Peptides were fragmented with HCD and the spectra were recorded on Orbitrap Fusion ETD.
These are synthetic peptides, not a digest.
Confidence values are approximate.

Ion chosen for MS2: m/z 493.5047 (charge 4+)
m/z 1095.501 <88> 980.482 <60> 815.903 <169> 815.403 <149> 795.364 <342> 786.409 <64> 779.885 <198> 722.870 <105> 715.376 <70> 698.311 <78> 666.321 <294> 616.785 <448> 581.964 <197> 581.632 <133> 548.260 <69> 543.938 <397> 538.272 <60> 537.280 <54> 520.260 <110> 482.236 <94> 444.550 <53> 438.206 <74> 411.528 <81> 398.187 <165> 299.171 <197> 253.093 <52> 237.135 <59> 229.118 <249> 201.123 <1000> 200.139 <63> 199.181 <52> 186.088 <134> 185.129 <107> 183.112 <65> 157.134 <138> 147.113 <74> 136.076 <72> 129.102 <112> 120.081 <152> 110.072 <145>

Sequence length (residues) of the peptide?
A total of 18 residues.

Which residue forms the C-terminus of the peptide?
Arginine, written R.

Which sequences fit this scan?
#1 DLIANIVHDGKPSEGSYR	very high, 99%

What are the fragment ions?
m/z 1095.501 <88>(y10) 980.482 <60>(y9) 815.903 <169>(y15²⁺ isotope) 815.403 <149>(y15²⁺) 795.364 <342>(y7) 786.409 <64>(unknown) 779.885 <198>(y14²⁺) 722.870 <105>(y13²⁺) 715.376 <70>(unknown) 698.311 <78>(y6) 666.321 <294>(y12²⁺) 616.785 <448>(y11²⁺) 581.964 <197>(y16³⁺ isotope) 581.632 <133>(y16³⁺) 548.260 <69>(y10²⁺) 543.938 <397>(y15³⁺) 538.272 <60>(unknown) 537.280 <54>(unknown) 520.260 <110>(y14³⁺) 482.236 <94>(y4) 444.550 <53>(y12³⁺) 438.206 <74>(int(HDGK)) 411.528 <81>(y11³⁺) 398.187 <165>(y7²⁺) 299.171 <197>(int(IAN)) 253.093 <52>(int(HD)) 237.135 <59>(int(VH)) 229.118 <249>(b2) 201.123 <1000>(a2) 200.139 <63>(unknown) 199.181 <52>(unknown) 186.088 <134>(int(AN)) 185.129 <107>(int(IA)) 183.112 <65>(unknown) 157.134 <138>(int(IA-CO)) 147.113 <74>(unknown) 136.076 <72>(imm Y) 129.102 <112>(unknown) 120.081 <152>(unknown) 110.072 <145>(imm H)